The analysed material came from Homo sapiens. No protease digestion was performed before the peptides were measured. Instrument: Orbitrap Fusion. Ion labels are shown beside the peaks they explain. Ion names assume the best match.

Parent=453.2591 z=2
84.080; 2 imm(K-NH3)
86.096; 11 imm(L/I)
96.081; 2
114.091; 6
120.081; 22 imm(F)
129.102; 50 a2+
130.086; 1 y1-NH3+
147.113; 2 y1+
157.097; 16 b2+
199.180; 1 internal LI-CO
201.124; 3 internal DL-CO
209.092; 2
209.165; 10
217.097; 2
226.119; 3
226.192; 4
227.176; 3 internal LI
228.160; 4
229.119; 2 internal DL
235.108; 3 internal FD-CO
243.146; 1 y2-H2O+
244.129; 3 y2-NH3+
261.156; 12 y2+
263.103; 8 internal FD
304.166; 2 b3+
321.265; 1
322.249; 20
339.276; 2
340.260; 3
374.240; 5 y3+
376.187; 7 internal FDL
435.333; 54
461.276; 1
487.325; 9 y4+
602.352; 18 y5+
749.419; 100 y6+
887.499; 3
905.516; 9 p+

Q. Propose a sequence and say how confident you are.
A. {"GVFDLINK": "very high"}

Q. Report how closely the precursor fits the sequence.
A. The expected m/z is 453.2582, making the error +2.0 ppm.

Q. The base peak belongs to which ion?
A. At m/z 749.419: y6+, corresponding to the last 6 residues (FDLINK), charge 1+.